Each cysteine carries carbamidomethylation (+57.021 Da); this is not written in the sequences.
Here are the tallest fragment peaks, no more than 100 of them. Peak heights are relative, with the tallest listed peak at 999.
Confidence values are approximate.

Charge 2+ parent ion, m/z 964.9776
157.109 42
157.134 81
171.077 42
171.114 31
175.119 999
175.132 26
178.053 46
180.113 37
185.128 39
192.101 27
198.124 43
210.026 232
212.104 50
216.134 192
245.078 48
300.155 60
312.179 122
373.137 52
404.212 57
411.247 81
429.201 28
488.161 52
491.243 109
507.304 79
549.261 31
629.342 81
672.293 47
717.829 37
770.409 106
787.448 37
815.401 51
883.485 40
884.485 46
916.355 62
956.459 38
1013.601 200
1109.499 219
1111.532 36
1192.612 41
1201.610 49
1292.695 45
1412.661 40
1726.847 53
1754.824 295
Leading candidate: ALDEQDEDLLGYRVHR 99%
Modifications: none
Error: +1.0 ppm
Intensity explained: 65%
Backbone bonds with an ion: 8 of 15
From protein: Uncharacterized protein (LtaPh_2710600, A0A640KKI3)
Protein positions: 251-266
Species: Leishmania tarentolae
Residues the ladder does not order: A1-L2, Q5-D6, E7-D8, L9-R13
Assigned peaks: 175.119 = y1, 312.179 = y2, 411.247 = y3, 1013.601 = y8, 507.304 = y8++, 629.342 = y10++, 815.401 = y13++, 185.128 = b2, 300.155 = b3, 429.201 = b4, 672.293 = b6, 916.355 = b8, 1754.824 = b15, 157.109 = y1-H2O, 770.409 = y6-NH3, 883.485 = y7-NH3, 157.134 = a2, 1726.847 = a15, 956.459 = precursor-NH3++, 171.114 = internal-LG, 245.078 = internal-DE, 373.137 = internal-DEQ, 488.161 = internal-DEQD

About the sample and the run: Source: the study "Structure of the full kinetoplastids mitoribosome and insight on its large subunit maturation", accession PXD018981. The study covers Leishmania tarentolae and Trypanosoma cruzi cruzi. Digestion protease: trypsin. Peptides were fragmented with HCD and the spectra were recorded on Q Exactive.